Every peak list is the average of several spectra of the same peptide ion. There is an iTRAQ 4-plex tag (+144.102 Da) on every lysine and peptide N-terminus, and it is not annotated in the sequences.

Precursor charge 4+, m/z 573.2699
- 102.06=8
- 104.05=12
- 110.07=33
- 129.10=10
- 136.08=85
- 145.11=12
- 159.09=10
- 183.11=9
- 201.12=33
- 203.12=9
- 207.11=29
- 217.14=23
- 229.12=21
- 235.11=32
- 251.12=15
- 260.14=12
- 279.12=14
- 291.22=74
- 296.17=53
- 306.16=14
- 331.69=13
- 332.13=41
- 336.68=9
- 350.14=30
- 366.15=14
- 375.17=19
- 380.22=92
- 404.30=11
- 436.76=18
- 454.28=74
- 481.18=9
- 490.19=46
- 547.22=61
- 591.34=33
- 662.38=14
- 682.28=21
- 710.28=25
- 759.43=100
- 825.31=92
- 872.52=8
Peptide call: DDDGYDLDSFMIPAHYK
Match probability: 99%
PTMs: only the fixed ones
Chemical formula: C97[13C]6H148N22[15N]2O33S
Share of listed intensity explained: 93%
Backbone bonds with an ion: 12 of 16
Residues the ladder does not order: L7-M11
Labelled peaks: imm M = 104.05, imm H = 110.07, imm Y = 136.08, whole tag = 145.11, internal DL-CO = 201.12, internal SF-CO = 207.11, internal DL = 229.12, internal SF = 235.11, internal FM-CO = 251.12, b1 = 260.14, internal FM = 279.12, y1 = 291.22, y3²⁺ = 296.17, internal PAH = 306.16, y4²⁺ = 331.69, internal DSF-H2O = 332.13, internal DSF = 350.14, internal SFM = 366.15, b2 = 375.17, y5²⁺ = 380.22, y6²⁺ = 436.76, y2 = 454.28, internal DSFM = 481.18, b3 = 490.19, b4 = 547.22, y3 = 591.34, y4 = 662.38, a5 = 682.28, b5 = 710.28, y5 = 759.43, b6 = 825.31, y6 = 872.52

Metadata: The sample analysed here came from Plasmodium falciparum. The data were collected using HCD fragmentation.